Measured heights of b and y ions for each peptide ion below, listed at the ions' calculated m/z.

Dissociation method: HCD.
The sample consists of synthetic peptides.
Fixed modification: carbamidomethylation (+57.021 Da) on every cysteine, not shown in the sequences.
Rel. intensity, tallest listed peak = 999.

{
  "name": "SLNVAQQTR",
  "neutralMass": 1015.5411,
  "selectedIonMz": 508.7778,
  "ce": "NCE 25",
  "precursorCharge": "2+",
  "mz_array": [175.12, 201.12, 276.17, 315.17, 351.70, 404.23, 408.72, 414.23, 465.26, 485.27, 532.28, 603.32, 702.39, 816.43],
  "intensity_array": [30, 300, 60, 380, 10, 110, 180, 150, 30, 40, 290, 999, 260, 519],
  "label": ["y1", "b2", "y2", "b3", "y6++", "y3", "y7++", "b4", "y8++", "b5", "y4", "y5", "y6", "y7"]
}

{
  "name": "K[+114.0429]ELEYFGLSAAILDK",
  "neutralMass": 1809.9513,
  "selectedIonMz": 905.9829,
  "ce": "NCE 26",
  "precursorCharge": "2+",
  "mz_array": [147.11, 262.14, 372.19, 375.22, 485.27, 488.31, 559.34, 614.31, 630.38, 662.33, 717.41, 777.38, 830.50, 887.52, 924.45, 1034.59, 1094.55, 1181.58, 1197.65, 1252.62, 1323.66, 1326.69, 1436.74, 1439.78, 1549.83, 1568.82],
  "intensity_array": [140, 230, 659, 500, 619, 210, 190, 599, 150, 80, 490, 629, 120, 869, 480, 889, 330, 110, 999, 120, 190, 759, 210, 889, 80, 100],
  "label": ["y1", "y2", "b2", "y3", "b3", "y4", "y5", "b4", "y6", "b11++", "y7", "b5", "y8", "y9", "b6", "y10", "b8", "b9", "y11", "b10", "b11", "y12", "b12", "y13", "b13", "y14"]
}

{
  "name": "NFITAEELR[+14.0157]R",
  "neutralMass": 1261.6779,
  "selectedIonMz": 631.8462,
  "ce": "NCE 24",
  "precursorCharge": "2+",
  "mz_array": [175.12, 262.12, 345.24, 375.20, 444.75, 458.32, 476.25, 501.29, 574.82, 587.36, 676.33, 716.40, 787.44, 805.37, 888.49, 1001.57, 1088.57],
  "intensity_array": [999, 889, 70, 689, 70, 330, 230, 380, 230, 290, 150, 90, 80, 170, 350, 60, 899],
  "label": ["y1", "b2", "y2", "b3", "y7++", "y3", "b4", "y8++", "y9++", "y4", "b6", "y5", "y6", "b7", "y7", "y8", "b9"]
}

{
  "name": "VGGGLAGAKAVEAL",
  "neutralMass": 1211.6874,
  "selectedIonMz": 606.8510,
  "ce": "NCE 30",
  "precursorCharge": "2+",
  "mz_array": [132.10, 157.10, 203.14, 214.12, 271.14, 332.18, 384.22, 391.73, 431.25, 441.26, 455.26, 500.30, 502.29, 505.79, 512.28, 541.30, 557.32, 583.32, 630.38, 701.42, 711.41, 758.44, 782.45, 829.48, 881.52, 942.56, 999.58, 1010.56, 1056.60, 1081.60, 1113.63],
  "intensity_array": [919, 300, 999, 180, 470, 120, 400, 100, 20, 80, 280, 40, 20, 140, 60, 130, 70, 160, 170, 110, 80, 729, 380, 839, 380, 90, 60, 400, 100, 160, 220],
  "label": ["y1", "b2", "y2", "b3", "b4", "y3", "b5", "b10++", "y4", "b11++", "b6", "y11++", "y5", "b12++", "b7", "b13++", "y13++", "b8", "y6", "y7", "b9", "y8", "b10", "y9", "b11", "y10", "y11", "b12", "y12", "b13", "y13"]
}

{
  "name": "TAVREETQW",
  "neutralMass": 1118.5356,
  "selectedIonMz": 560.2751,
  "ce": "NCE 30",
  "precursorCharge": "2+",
  "mz_array": [173.09, 205.10, 272.16, 333.16, 343.68, 394.20, 428.26, 434.20, 458.23, 557.30, 686.35, 787.39, 848.39, 915.45, 947.46, 1018.50],
  "intensity_array": [420, 909, 30, 80, 60, 100, 100, 20, 50, 70, 430, 480, 70, 999, 150, 10],
  "label": ["b2", "y1", "b3", "y2", "b6++", "b7++", "b4", "y3", "b8++", "b5", "b6", "b7", "y6", "b8", "y7", "y8"]
}

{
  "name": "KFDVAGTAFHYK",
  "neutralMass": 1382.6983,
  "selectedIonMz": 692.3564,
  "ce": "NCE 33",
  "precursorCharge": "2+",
  "mz_array": [147.11, 276.17, 310.18, 391.20, 447.24, 490.27, 537.77, 561.30, 594.30, 618.32, 628.31, 665.34, 766.39, 823.41, 894.45, 937.48, 993.52, 1074.54, 1108.54, 1237.60, 1255.61],
  "intensity_array": [441, 264, 587, 529, 793, 206, 323, 118, 235, 118, 206, 147, 294, 793, 999, 529, 529, 323, 970, 147, 587],
  "label": ["y1", "b2", "y2", "b3", "y3", "b4", "b10++", "b5", "y4", "b6", "y11++", "y5", "y6", "y7", "y8", "b9", "y9", "b10", "y10", "b11", "y11"]
}

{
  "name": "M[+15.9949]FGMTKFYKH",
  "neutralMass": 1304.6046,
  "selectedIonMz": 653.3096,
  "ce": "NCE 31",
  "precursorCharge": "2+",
  "mz_array": [156.08, 284.17, 295.11, 352.13, 447.24, 483.17, 506.26, 579.79, 584.22, 594.30, 712.32, 722.40, 823.45, 859.38, 954.49, 1011.51, 1022.45, 1150.54, 1158.58],
  "intensity_array": [999, 50, 130, 110, 40, 20, 40, 30, 30, 60, 20, 30, 60, 50, 30, 120, 60, 60, 20],
  "label": ["y1", "y2", "b2", "b3", "y3", "b4", "y8++", "y9++", "b5", "y4", "b6", "y5", "y6", "b7", "y7", "y8", "b8", "b9", "y9"]
}

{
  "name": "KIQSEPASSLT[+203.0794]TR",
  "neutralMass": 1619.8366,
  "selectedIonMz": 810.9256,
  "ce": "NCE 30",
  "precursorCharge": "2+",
  "mz_array": [175.12, 242.19, 276.17, 370.24, 457.28, 580.29, 586.32, 780.41, 867.44, 938.48, 1035.53, 1164.57, 1251.61, 1379.66, 1492.75],
  "intensity_array": [30, 80, 10, 110, 30, 30, 360, 10, 20, 20, 999, 120, 360, 300, 70],
  "label": ["y1", "b2", "y2", "b3", "b4", "y3", "b5", "y5", "y6", "y7", "y8", "y9", "y10", "y11", "y12"]
}

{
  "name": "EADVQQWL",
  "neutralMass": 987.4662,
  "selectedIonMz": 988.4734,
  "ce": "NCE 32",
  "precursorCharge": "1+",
  "mz_array": [132.10, 201.09, 316.11, 318.18, 415.18, 446.24, 543.24, 574.30, 671.30, 857.38],
  "intensity_array": [140, 90, 999, 260, 480, 130, 410, 90, 330, 160],
  "label": ["y1", "b2", "b3", "y2", "b4", "y3", "b5", "y4", "b6", "b7"]
}

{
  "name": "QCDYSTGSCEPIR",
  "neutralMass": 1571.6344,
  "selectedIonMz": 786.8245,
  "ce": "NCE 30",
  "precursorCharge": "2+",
  "mz_array": [175.12, 288.20, 289.10, 385.26, 404.12, 460.22, 514.30, 567.19, 585.27, 654.22, 674.33, 761.36, 818.38, 919.43, 1006.46, 1169.53, 1284.55, 1444.58],
  "intensity_array": [180, 20, 220, 509, 130, 20, 110, 30, 10, 10, 170, 210, 829, 739, 999, 310, 410, 50],
  "label": ["y1", "y2", "b2", "y3", "b3", "y8++", "y4", "b4", "y10++", "b5", "y5", "y6", "y7", "y8", "y9", "y10", "y11", "y12"]
}

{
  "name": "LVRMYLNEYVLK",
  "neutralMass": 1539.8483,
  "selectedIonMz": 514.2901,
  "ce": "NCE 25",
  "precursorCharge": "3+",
  "mz_array": [147.11, 185.13, 213.16, 250.65, 260.20, 261.67, 332.19, 359.27, 369.26, 383.21, 388.73, 439.75, 445.75, 500.30, 510.27, 522.33, 591.80, 641.34, 651.37, 663.36, 664.86, 714.39, 765.41, 776.45, 878.50, 890.49, 1019.53, 1041.56, 1182.60, 1281.67],
  "intensity_array": [180, 10, 80, 30, 200, 20, 170, 160, 60, 80, 100, 40, 100, 100, 100, 400, 30, 20, 400, 999, 470, 330, 949, 300, 120, 110, 60, 10, 30, 20],
  "label": ["y1", "b3++", "b2", "b4++", "y2", "y4++", "b5++", "y3", "b3", "y6++", "b6++", "y7++", "b7++", "b4", "b8++", "y4", "b9++", "b10++", "y5", "b5", "y10++", "y11++", "y6", "b6", "y7", "b7", "b8", "y8", "b9", "b10"]
}

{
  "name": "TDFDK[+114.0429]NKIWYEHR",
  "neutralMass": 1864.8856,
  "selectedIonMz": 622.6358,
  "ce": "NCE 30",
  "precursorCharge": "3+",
  "mz_array": [175.12, 217.08, 302.65, 312.18, 364.15, 395.69, 441.22, 452.23, 479.18, 482.23, 516.27, 538.77, 573.30, 604.28, 694.37, 721.32, 751.88, 790.36, 825.41, 835.36, 882.93, 903.45, 963.45, 1031.54, 1076.54, 1145.59],
  "intensity_array": [200, 430, 20, 340, 20, 90, 190, 40, 30, 20, 60, 20, 60, 559, 240, 40, 370, 999, 669, 40, 230, 250, 50, 50, 50, 60],
  "label": ["y1", "b2", "y4++", "y2", "b3", "y5++", "y3", "y6++", "b4", "b7++", "y7++", "b8++", "y8++", "y4", "y9++", "b5", "y10++", "y5", "y11++", "b6", "y12++", "y6", "b7", "y7", "b8", "y8"]
}

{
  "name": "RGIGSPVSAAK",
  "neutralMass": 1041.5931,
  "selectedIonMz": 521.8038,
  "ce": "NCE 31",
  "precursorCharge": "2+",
  "mz_array": [147.11, 218.15, 284.66, 289.19, 334.20, 376.22, 377.71, 413.23, 448.75, 471.27, 572.34, 667.39, 754.42, 825.46, 886.50, 896.49],
  "intensity_array": [969, 569, 170, 210, 80, 300, 260, 120, 80, 270, 80, 400, 380, 899, 110, 999],
  "label": ["y1", "y2", "b6++", "y3", "b7++", "y4", "b8++", "b9++", "b10++", "b5", "y6", "b7", "b8", "b9", "y10", "b10"]
}

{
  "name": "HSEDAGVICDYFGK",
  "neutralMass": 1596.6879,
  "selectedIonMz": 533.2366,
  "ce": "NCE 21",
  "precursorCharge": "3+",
  "mz_array": [204.13, 270.61, 299.12, 348.65, 351.20, 395.17, 405.19, 451.71, 469.17, 485.21, 501.24, 514.27, 529.75, 540.20, 597.23, 629.29, 696.29, 789.32, 809.38, 902.41, 1084.44],
  "intensity_array": [60, 20, 40, 120, 40, 200, 90, 619, 20, 10, 30, 60, 10, 40, 669, 200, 999, 789, 150, 390, 20],
  "label": ["y2", "b5++", "b6++", "b7++", "y3", "y6++", "b8++", "y7++", "b4", "b9++", "y8++", "y4", "y9++", "b5", "b6", "y5", "b7", "y6", "b8", "y7", "b10"]
}